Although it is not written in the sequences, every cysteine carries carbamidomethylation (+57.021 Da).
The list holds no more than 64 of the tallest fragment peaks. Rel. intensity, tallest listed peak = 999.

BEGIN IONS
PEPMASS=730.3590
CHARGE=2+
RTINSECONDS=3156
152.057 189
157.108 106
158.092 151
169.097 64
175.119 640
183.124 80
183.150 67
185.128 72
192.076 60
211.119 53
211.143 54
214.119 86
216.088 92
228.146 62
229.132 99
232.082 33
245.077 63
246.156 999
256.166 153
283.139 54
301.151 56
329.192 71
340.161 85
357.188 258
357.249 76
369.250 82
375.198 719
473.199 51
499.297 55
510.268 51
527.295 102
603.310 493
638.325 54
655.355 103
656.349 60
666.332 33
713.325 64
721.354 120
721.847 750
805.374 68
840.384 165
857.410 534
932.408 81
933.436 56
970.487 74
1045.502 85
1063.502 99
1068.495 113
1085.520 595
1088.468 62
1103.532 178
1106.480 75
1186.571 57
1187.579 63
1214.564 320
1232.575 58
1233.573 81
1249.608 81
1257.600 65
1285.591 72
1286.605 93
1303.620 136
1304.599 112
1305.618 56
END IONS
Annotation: 175.119: y1, 246.156: y2, 375.198: y3, 603.310: y5, 805.374: y7, 933.436: y8, 1103.532: y10, 1232.575: y11, 1303.620: y12, 228.146: b2, 357.188: b3, 527.295: b5, 655.355: b6, 857.410: b8, 970.487: b9, 1085.520: b10, 1214.564: b11, 1285.591: b12, 157.108: y1-H2O, 158.092: y1-NH3, 229.132: y2-NH3, 473.199: y4-NH3, 211.119: b2-NH3, 340.161: b3-NH3, 510.268: b5-NH3, 638.325: b6-NH3, 840.384: b8-NH3, 1068.495: b10-NH3, 329.192: a3, 499.297: a5, 1186.571: a11, 1257.600: a12, 721.354: parent-H2O(2+), 721.847: parent-NH3(2+), 245.077: internal-DE, 1187.579: a11 M+1, 1233.573: y11 M+1, 1286.605: b12 M+1
Rank 1: RAEGIQSDLDEAR, probability 0.99
Modified residues: none | Chemical formula: C58H98N20O24 | Intensity explained: 79% | Bonds covered: 10 of 12 | From protein: ATP synthase subunit b (atpF, Q5LNH2) | Protein's organism: Ruegeria pomeroyi | Order not shown by the fragments: G4-I5, S7-D8

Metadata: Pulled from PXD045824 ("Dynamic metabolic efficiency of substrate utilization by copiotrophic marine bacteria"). The study's record names Alteromonas macleodii and Ruegeria pomeroyi DSS-3. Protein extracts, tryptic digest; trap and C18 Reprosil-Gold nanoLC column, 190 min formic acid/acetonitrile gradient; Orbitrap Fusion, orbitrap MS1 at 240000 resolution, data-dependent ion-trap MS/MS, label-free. Recorded for this sample: strain: DSS-3; material: cells; medium: glucose + acetate. Protease: trypsin. The peptides were measured on Orbitrap Fusion.